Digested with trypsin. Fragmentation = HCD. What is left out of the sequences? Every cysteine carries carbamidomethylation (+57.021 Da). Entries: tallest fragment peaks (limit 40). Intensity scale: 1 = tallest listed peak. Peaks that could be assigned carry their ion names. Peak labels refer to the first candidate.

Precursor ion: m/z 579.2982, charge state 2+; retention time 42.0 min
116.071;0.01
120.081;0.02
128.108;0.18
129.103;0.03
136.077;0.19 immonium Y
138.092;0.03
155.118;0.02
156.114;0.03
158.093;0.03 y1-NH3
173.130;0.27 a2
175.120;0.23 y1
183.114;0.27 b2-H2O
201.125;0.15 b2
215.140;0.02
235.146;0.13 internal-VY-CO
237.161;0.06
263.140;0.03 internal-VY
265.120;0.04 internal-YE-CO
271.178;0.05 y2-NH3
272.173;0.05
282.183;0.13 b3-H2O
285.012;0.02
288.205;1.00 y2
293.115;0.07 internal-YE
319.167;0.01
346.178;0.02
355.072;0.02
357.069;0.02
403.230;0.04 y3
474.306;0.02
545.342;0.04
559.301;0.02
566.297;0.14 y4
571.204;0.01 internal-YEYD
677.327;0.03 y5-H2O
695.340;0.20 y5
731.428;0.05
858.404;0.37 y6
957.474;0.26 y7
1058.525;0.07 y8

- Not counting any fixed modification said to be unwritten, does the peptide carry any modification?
  Modifications to report: none.

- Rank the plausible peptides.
  VTVYEYDIR (prob. 99%)

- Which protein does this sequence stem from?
  Kelch repeat and BTB domain-containing protein 6 (KBTBD6, Q86V97), residues 583 to 591.

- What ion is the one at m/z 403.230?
  That's y3 at m/z 403.230, in other words the last 3 residues (DIR), charge 1+.

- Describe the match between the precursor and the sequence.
  m/z (calc) = 579.2955; error = +4.7 ppm.

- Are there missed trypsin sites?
  No missed cleavages.